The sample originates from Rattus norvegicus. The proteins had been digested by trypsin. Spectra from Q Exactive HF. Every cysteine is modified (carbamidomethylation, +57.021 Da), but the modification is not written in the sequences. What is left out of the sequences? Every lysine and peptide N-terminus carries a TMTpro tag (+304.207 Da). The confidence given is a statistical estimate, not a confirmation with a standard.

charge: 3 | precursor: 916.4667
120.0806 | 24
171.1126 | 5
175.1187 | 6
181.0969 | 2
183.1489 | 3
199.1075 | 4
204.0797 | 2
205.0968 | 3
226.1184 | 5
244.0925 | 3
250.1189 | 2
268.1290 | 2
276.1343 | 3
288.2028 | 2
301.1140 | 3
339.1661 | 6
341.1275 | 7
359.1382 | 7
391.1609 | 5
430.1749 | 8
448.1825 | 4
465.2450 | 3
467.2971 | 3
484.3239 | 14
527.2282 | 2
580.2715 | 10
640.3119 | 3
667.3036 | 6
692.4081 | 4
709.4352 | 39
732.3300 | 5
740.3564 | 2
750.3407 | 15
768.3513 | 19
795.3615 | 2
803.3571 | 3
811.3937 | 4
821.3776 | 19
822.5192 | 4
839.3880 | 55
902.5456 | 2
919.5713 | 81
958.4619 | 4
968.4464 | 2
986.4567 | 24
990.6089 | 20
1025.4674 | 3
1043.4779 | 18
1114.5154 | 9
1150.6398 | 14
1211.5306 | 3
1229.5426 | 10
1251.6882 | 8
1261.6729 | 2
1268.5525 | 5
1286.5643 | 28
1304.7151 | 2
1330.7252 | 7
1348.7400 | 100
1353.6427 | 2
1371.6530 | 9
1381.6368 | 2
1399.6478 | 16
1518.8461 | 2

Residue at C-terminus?
It is arginine (R).

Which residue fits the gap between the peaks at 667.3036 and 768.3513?
A difference of 101.0477 is observed; it matches threonine (T), residue mass 101.0477.

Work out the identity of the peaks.
ion	m/z
y1 +R	175.1187
y2 +L	288.2028
y4 +PV	484.3239
y6 +PQ	709.4352
y7 +L	822.5192
y8 +P	919.5713
y9 +A	990.6089
y10 +C	1150.6398
y11 +T	1251.6882
y12 +P	1348.7400
y14 +GL	1518.8461
b1 +C	465.2450
b2 +D	580.2715
b3 +S	667.3036
b4 +T	768.3513
b5 +A	839.3880
b6 +F	986.4567
b7 +G	1043.4779
b8 +A	1114.5154
b9 +D	1229.5426
b10 +G	1286.5643
b11 +L	1399.6478
y4-NH3	467.2971
y6-NH3	692.4081
y8-NH3	902.5456
y12-H2O	1330.7252
b4-H2O	750.3407
b5-H2O	821.3776
b6-H2O	968.4464
b7-H2O	1025.4674
b9-H2O	1211.5306
b10-H2O	1268.5525
b11-H2O	1381.6368
a4	740.3564
a5	811.3937
a6	958.4619
a11	1371.6530
int. GL	171.1126
int. PT-H2O	181.0969
int. PT	199.1075
int. FG	205.0968
int. PQ	226.1184
int. GAD	244.0925
int. AFG	276.1343
int. GADG	301.1140
int. PTC-H2O	341.1275
int. PTC	359.1382
int. FGAD	391.1609
int. PTCA	430.1749
int. PTCAP	527.2282
int. PTCAPL	640.3119
immonium F	120.0806

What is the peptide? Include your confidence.
CDSTAFGADGLPTCAPLPQPVLR
Confidence in the match: near certain, 99%